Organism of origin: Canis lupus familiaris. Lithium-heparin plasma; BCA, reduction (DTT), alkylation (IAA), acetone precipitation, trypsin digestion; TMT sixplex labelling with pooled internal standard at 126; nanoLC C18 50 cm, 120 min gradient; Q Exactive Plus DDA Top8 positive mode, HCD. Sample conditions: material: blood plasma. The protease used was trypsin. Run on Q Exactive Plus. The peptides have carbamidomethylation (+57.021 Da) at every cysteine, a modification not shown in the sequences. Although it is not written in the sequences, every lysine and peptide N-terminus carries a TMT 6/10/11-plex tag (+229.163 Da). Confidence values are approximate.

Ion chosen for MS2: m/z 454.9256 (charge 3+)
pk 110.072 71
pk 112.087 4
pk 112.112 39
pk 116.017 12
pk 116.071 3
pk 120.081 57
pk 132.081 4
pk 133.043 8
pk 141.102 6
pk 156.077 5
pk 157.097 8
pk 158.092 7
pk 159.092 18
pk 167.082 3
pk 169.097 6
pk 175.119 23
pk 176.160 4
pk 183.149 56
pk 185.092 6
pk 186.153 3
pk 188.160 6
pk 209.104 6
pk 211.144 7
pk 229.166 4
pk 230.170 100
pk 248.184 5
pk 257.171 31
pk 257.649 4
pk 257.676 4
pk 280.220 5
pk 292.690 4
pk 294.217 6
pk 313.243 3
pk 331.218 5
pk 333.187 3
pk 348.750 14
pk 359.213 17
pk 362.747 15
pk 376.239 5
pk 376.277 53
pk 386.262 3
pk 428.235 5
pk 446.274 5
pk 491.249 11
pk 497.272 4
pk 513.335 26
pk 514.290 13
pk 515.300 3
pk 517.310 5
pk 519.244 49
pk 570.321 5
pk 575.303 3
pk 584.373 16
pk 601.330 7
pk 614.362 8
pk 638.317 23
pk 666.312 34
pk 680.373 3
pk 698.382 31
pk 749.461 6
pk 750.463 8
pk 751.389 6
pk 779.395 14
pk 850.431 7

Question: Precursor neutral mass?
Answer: 1361.755 Da [(m/z − 1.00728) × 3].

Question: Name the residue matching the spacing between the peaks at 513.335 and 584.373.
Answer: The interval measures 71.038 and matches alanine (A), residue mass 71.037.

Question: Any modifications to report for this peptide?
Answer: None to report.

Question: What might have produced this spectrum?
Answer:
- ECFLAHK	very high, 98%

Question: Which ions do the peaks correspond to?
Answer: 110.072 is imm(H); 120.081 is imm(F); 133.043 is imm(C(cam)); 209.104 is internal-AH; 230.170 is cleaved tag; 257.171 is y_2^2; 292.690 is y_3^2; 331.218 is a_1; 359.213 is b_1; 376.277 is y_1; 491.249 is a_2; 513.335 is y_2; 519.244 is b_2; 584.373 is y_3; 638.317 is a_3; 666.312 is b_3; 779.395 is b_4; 850.431 is b_5

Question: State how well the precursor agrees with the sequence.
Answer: m/z calculated: 454.9250. Resulting error: +1.3 ppm.

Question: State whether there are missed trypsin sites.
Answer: None were missed.